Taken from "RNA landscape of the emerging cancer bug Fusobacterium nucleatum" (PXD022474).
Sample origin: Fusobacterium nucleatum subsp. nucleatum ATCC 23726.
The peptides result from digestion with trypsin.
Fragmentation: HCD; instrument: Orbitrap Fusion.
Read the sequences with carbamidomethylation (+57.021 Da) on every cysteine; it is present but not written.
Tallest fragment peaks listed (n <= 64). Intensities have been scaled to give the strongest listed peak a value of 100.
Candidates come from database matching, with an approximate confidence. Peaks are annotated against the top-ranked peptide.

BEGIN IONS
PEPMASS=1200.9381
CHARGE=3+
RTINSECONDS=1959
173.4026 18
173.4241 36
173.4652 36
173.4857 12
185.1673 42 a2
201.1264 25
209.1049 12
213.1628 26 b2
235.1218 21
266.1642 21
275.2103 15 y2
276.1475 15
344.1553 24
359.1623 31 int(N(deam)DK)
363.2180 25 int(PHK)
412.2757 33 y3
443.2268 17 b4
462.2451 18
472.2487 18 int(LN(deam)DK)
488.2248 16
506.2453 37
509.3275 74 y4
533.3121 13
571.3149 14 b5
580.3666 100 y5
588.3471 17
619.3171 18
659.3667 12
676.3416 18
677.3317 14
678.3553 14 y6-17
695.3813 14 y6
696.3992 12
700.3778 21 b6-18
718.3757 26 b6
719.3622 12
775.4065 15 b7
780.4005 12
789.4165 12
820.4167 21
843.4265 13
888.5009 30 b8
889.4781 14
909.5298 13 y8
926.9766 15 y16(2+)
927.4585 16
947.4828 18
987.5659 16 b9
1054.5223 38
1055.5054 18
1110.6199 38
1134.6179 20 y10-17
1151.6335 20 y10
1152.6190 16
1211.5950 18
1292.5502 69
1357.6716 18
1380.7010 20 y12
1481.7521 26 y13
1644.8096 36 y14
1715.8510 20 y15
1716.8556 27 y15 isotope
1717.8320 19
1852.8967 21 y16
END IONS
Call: VLN(deam)DKFGIVEGLM(ox)TTIHAYTNDQNTLDAPHKK
Conf.: strong
Not ruled out: n/a
Monoisotopic mass: 3599.7930 Da
Precursor mass error: -0.1 ppm
Matched intensity: 50%
Cleavages seen: 19 of 31
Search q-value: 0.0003
Protein: Glyceraldehyde-3-phosphate dehydrogenase (gap, D5RAR0)
Protein positions: 162-193
Organism: Fusobacterium nucleatum
Observed mass: 3599.792 Da
Order taken from the database: V1-L2, N3-D4, E10-I16, N21-D22, Q23-N24, T25-L26